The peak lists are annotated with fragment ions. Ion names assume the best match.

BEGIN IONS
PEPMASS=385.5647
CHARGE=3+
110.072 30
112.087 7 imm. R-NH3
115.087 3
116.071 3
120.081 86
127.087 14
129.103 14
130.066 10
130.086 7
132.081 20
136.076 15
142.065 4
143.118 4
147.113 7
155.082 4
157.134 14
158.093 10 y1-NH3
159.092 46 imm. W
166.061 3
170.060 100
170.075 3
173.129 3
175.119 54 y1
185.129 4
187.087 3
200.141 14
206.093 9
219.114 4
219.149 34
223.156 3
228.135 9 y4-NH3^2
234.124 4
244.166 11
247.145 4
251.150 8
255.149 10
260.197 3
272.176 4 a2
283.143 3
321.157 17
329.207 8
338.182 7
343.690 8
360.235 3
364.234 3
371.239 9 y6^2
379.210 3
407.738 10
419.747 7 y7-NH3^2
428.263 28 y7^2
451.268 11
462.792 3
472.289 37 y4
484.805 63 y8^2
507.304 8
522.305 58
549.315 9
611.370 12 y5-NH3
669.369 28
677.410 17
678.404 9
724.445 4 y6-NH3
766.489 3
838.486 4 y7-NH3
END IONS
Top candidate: WLNIRPTVR (0.99)
Mods: none; Molecular formula: C53H87N17O12; Monoisotopic mass: 1153.6720 Da; Cleavages seen: 5 of 8; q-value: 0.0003; Taxon: Neurospora crassa; Measured neutral mass: 1153.672 Da; Stretches of unproven order: I4-R5, P6-V8

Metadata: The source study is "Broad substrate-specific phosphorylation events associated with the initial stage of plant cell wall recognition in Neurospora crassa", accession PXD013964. The specimen is from Neurospora crassa. The sample: strain: FGSC 2489; genotype: wild type; medium: Vogel's salts, pre-grown on 2% sucrose; treatment: D-galacturonic acid + L-rhamnose; dose: 1 mM each; time: 2 minute. Protease for the digest: trypsin. For these measurements the instrument was Q Exactive.